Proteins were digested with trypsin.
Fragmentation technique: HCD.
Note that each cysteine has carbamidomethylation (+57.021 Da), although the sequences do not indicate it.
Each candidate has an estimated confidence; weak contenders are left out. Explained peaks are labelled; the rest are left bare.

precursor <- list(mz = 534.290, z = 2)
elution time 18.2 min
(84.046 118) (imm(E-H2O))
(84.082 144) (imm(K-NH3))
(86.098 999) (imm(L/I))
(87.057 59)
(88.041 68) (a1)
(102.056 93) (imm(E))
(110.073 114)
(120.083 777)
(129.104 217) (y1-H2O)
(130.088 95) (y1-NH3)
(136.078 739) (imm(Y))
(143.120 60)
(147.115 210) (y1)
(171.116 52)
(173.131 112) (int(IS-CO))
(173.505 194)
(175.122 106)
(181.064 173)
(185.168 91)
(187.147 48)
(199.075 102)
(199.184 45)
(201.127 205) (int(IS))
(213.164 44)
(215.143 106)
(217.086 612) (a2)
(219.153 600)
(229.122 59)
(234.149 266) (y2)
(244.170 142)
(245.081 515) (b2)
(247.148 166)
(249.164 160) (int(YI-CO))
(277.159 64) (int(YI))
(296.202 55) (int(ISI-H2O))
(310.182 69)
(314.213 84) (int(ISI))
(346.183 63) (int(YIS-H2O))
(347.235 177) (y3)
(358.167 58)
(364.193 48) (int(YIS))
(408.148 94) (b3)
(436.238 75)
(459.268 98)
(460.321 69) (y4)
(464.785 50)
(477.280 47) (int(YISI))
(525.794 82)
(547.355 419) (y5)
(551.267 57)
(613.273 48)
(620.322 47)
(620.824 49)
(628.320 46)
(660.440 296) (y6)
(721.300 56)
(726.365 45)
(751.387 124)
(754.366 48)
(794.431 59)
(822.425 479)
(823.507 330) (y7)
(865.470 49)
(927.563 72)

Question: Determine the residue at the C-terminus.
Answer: Lysine (K)

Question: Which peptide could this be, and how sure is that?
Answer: DEYISIISK
Posterior probability: 99%
Not ruled out: none in contention

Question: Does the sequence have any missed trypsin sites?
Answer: No, none.